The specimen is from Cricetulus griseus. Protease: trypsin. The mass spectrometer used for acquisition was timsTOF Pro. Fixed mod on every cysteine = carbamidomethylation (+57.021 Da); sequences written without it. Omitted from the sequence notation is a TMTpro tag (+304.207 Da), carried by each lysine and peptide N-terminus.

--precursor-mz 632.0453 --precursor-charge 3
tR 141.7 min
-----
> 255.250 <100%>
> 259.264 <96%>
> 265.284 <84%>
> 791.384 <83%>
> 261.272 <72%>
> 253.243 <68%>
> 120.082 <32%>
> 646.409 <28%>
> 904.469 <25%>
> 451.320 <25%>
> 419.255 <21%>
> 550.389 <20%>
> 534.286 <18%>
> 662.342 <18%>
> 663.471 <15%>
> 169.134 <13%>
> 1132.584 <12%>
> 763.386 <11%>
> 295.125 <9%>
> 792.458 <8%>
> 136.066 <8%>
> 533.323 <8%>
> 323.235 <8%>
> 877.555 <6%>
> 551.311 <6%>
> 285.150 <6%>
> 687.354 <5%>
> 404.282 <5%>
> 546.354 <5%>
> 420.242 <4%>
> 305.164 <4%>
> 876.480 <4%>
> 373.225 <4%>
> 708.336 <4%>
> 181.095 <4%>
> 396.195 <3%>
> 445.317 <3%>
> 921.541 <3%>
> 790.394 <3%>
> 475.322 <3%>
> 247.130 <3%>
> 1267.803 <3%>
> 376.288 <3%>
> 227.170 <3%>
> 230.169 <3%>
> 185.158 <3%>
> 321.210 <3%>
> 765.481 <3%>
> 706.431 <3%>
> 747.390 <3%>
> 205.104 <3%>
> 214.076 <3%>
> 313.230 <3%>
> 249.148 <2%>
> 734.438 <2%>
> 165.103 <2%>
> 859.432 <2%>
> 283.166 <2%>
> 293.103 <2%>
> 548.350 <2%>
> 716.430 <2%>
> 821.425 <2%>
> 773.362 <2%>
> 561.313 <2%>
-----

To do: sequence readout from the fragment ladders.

In neutral form, the 3+ precursor at m/z 632.0453 has a mass of 1893.114 Da.

y series, read from the C-terminus, beginning at water plus a proton (19.018):
y1 451.320: +432.302 = K(+304.21)
y2 550.389: +99.069 = V
y3 663.471: +113.082 = L/I
Delta (MH+ - last y): 1230.65 = residues not identified by this step

b series from the N-terminal end, starting value H+ (1.007):
b1 419.255: +418.248 = N with the terminal +304.21
b2 534.286: +115.031 = D
b3 662.342: +128.056 = Q
b4 791.384: +129.042 = E
b5 904.469: +113.085 = L/I
b7 1132.584: +228.115 = possibly D + L/I, or E + V (order not shown)

Given the precursor mass, the b ion at 1132.584 and the y ion at 663.471 break bonds that are 99.07 apart: V

Partial sequence: NDQEL(228.115 Da)VLVK. Any L could be I.

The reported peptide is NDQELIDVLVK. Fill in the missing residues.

ID accounts for the 228.115 gap (calc. 228.111).
Its calculated mass is 1893.107 Da, and the precursor gives 1893.114.

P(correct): 0.99
Peak labels: 451.320 [y1], 550.389 [y2], 663.471 [y3], 419.255 [b1], 534.286 [b2], 662.342 [b3], 791.384 [b4], 904.469 [b5], 1132.584 [b7], 763.386 [a4], 876.480 [a5]